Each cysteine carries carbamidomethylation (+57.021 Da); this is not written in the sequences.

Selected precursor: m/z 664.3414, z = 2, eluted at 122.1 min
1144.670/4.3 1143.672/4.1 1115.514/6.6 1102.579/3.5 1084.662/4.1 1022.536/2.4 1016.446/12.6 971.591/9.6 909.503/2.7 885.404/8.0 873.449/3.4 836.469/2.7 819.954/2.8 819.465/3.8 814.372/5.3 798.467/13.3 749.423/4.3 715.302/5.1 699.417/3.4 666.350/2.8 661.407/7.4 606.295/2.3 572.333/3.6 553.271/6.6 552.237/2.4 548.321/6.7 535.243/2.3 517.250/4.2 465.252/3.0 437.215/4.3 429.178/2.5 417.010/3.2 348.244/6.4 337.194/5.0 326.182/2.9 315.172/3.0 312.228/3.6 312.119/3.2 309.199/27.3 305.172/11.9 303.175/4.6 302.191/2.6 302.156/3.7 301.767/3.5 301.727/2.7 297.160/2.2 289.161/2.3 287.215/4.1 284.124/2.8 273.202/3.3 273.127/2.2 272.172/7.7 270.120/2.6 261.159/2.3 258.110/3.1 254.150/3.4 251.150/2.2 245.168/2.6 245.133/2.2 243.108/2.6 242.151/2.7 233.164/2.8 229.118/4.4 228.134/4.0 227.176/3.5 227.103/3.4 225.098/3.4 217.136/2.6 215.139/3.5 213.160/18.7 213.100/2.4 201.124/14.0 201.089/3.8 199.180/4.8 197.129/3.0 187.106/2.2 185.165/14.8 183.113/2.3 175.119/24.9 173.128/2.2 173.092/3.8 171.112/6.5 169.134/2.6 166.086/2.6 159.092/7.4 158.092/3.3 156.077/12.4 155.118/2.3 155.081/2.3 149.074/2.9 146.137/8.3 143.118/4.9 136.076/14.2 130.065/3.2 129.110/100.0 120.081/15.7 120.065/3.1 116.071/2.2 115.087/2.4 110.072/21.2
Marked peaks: 175.119 -> y1, 213.160 -> b2, 120.081 -> immonium F, 185.165 -> a2, 136.076 -> immonium Y, 1016.446 -> y8, 885.404 -> y7, 1115.514 -> y9, 814.372 -> y6, 715.302 -> y5, 437.215 -> y3, 312.228 -> b3, 873.449 -> b8-H2O, 158.092 -> y1-NH3, 552.237 -> y4, 606.295 -> y10-NH3(2+)
Possible peptides:
1. VLVMAVYDFDR, 0.99
Modified residues: none
Precursor error: +3.0 ppm
Intensity explained: 23%
Backbone bonds with an ion: 8 of 10
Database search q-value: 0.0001
Source protein: Synaptotagmin-5 (SYT5, O00445)
Species: Homo sapiens
Order not fixed by the main ion series: V1-L2, F9-D10

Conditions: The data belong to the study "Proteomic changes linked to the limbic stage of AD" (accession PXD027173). Sample origin: Homo sapiens. Experimental condition: material: brain tissue, entorhinal cortex; clinical group: Alzheimer's disease (Braak stage III-IV); extract: NAS-d3 chemical acetylation, unenriched peptides (global proteome and acetylome). Proteolytic enzyme: trypsin. Spectra were acquired by HCD fragmentation; the instrument was Q Exactive HF.